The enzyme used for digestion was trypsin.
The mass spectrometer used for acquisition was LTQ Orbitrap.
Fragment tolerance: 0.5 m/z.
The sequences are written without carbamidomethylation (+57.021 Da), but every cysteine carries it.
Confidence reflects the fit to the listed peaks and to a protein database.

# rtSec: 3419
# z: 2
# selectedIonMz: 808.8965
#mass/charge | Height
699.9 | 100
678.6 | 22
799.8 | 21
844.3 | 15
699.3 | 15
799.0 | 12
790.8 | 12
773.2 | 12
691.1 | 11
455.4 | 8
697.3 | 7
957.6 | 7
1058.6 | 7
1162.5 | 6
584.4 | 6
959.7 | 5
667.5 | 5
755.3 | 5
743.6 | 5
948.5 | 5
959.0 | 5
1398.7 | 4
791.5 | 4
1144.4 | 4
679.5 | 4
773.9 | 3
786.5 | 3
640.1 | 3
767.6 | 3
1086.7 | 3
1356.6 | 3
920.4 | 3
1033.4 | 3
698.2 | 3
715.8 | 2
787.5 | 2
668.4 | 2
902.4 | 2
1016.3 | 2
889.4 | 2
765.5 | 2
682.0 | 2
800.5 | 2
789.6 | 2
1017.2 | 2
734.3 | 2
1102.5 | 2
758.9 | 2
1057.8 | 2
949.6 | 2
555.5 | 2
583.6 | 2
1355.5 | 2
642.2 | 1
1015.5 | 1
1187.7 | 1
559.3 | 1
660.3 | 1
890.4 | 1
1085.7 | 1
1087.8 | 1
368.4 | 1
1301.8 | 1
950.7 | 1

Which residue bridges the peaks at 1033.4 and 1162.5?
The gap amounts to 129.1; the matching residue is glutamate (E) at residue mass 129.0.

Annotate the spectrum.
455.4 y4, 584.4 y5, 697.3 y6, 844.3 y7, 957.6 y8, 1058.6 y9, 1398.7 y12, 699.9 y12²⁺, 743.6 y13²⁺, 773.2 b7, 920.4 b8, 1033.4 b9, 1162.5 b10, 691.1 y12-H2O²⁺, 755.3 b7-H2O, 902.4 b8-H2O, 799.8 p-H2O²⁺, 698.2 y6 iso1

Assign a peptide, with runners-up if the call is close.
MSPNETLFLESTNK[Label:13C(6)], high, 99%

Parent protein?
Ras-related GTP-binding protein C (Rragc, Q99K70), residues 84 to 97.